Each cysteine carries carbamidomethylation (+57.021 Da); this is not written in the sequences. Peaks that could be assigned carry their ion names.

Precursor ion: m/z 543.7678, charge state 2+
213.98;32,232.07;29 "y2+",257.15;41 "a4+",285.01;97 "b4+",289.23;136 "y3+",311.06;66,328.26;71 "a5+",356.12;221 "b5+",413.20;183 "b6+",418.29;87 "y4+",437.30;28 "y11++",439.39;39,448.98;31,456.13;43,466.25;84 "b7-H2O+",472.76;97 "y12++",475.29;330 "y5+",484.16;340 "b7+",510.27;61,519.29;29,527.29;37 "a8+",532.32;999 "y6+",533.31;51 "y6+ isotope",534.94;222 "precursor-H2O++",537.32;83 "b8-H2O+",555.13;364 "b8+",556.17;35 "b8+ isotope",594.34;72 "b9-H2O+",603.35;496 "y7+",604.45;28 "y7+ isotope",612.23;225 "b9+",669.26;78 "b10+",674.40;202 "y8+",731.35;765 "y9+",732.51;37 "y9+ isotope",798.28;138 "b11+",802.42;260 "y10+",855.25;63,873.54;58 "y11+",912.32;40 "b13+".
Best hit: AAAAAGAAGGEGGR (confidence 99%)
Modifications: none; Error: -0.3 ppm; Matched intensity: 94%; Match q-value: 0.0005; Taxon: Nephila pilipes; Measured neutral mass: 1085.521 Da; Specificity: one end was not made by the enzyme; Order not fixed by the main ion series: none

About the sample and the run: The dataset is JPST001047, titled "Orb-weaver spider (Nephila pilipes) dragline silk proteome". The sample originates from Nephila pilipes. Recorded for this sample: material: dragline silk. Proteins were cut into peptides with trypsin. Source instrument: LTQ Orbitrap. Fragments were measured at unit resolution, so match them within 0.5 m/z.